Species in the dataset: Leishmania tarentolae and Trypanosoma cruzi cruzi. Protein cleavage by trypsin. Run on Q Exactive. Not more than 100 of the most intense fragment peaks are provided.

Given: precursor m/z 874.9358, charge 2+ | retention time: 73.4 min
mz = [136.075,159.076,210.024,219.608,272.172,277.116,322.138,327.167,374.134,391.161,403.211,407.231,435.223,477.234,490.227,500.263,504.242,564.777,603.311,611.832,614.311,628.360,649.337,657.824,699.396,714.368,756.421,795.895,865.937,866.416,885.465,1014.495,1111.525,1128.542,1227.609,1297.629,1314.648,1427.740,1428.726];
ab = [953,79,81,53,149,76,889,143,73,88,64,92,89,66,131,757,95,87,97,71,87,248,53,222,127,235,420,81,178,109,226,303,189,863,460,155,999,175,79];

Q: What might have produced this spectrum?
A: TGYLSVNEEGAKPMPR (confident)

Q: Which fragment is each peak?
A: y(2) = 272.17; y(3) = 403.21; y(4) = 500.26; y(5) = 628.36; y(6) = 699.40; y(7) = 756.42; y(8) = 885.47; y(9) = 1014.50; y(10) = 1128.54; y(10)++ = 564.78; y(11) = 1227.61; y(11)++ = 614.31; y(12) = 1314.65; y(12)++ = 657.82; y(13) = 1427.74; y(13)++ = 714.37; y(14)++ = 795.90; b(2) = 159.08; b(3) = 322.14; b(4) = 435.22; y(10)-NH3 = 1111.53; y(12)-NH3 = 1297.63; b(5)-H2O = 504.24; b(6)-H2O = 603.31; a(4) = 407.23; parent-H2O++ = 865.94; parent-NH3++ = 866.42; imm. Y = 136.08

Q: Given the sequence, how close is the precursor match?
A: Against the calculated m/z of 874.9354, the error is +0.4 ppm.

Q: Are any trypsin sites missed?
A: Zero missed sites.

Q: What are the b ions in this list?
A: b2, b3 and b4.

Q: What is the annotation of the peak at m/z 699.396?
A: m/z 699.396 is labelled y(6), which refers to the last 6 residues (AKPMPR), charge 1+.